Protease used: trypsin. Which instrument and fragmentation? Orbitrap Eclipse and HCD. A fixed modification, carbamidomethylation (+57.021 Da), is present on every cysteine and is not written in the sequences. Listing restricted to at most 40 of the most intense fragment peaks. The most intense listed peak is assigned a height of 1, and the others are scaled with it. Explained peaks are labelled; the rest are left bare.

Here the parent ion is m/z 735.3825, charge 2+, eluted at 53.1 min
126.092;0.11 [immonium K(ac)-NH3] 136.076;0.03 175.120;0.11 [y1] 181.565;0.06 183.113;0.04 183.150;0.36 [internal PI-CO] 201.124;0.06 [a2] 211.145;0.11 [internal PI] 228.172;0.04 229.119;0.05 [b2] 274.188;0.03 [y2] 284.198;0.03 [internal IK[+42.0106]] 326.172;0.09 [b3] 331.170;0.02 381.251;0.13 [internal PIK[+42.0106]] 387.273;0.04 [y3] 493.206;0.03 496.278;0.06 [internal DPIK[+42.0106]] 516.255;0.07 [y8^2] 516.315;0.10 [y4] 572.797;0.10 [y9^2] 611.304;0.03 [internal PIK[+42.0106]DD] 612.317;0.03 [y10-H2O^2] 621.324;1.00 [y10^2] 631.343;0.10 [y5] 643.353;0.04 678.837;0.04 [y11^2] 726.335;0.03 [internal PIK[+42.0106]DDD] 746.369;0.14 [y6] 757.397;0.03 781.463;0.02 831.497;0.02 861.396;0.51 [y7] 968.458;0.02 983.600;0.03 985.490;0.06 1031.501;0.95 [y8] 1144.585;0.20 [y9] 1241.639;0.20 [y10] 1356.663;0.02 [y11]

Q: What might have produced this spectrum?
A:
1. LDPIK[+42.0106]DDDELVR, probability 99%